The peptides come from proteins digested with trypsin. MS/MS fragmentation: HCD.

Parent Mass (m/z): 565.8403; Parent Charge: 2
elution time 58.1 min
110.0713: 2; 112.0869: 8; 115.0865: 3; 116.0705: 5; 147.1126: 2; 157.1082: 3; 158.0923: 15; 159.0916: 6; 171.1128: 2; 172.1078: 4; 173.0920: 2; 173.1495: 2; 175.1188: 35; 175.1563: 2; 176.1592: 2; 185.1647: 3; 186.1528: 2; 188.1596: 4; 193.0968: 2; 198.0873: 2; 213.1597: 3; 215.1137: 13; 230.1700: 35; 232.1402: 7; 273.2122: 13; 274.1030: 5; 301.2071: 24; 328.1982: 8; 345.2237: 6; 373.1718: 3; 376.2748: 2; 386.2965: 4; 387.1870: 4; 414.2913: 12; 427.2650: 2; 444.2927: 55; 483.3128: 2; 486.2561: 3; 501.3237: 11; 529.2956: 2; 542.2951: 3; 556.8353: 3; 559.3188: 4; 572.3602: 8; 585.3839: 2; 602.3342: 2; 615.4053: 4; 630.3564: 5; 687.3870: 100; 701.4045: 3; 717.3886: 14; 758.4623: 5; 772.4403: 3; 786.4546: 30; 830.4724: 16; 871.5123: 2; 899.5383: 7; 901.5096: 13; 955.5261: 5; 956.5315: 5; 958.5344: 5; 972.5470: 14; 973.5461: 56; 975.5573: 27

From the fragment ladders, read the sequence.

The precursor ion at m/z 565.8403 carries charge 2+, so its neutral mass is 1129.666 Da.

The y series goes from the C-terminus, and its starting value is water plus a proton (19.018):
y1 175.1188: +156.1010 = R
y2 232.1402: +57.0214 = G
y3 345.2237: +113.0835 = L/I
y4 444.2927: +99.0690 = V
y5 559.3188: +115.0261 = D
y6 630.3564: +71.0376 = A
y7 717.3886: +87.0322 = S
y8 830.4724: +113.0838 = L/I
Delta mass, final y ion to intact peptide (MH+): 300.20 = A with the terminal +229.16

b series (read from the N-terminus; start 1.007, a proton):
b1 301.2071: +300.1998 = A with the terminal +229.16
b2 414.2913: +113.0842 = L/I
b3 501.3237: +87.0324 = S
b4 572.3602: +71.0365 = A
b5 687.3870: +115.0268 = D
b6 786.4546: +99.0676 = V
b7 899.5383: +113.0837 = L/I
The last b ion falls 213.12 short of MH+ minus water, which corresponds to a gap, perhaps G + R, or N + V

The matching sequence is [TMT6plex]-ALSADVLGR, which has a calculated mass of 1129.666 Da. The mass differences alone cannot distinguish L from I.

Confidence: very high
Peak identities:
b5	687.3870
y4	444.2927
y1	175.1188
whole tag	230.1700
b6	786.4546
b1	301.2071
y8	830.4724
y1-NH3	158.0923
y7	717.3886
y2-NH3	215.1137
a1	273.2122
b2	414.2913
b3	501.3237
imm R-NH3	112.0869
y3-NH3	328.1982
b4	572.3602
b7	899.5383
y2	232.1402
y3	345.2237
a6	758.4623
y6	630.3564
int SAD	274.1030
int LSAD	387.1870
a2	386.2965
y5	559.3188
int SADV	373.1718
int VL-CO	185.1647
precursor-H2O++	556.8353
y5-NH3	542.2951
int VL	213.1597
y1-H2O	157.1082
b3-H2O	483.3128
y4-NH3	427.2650
int LG	171.1128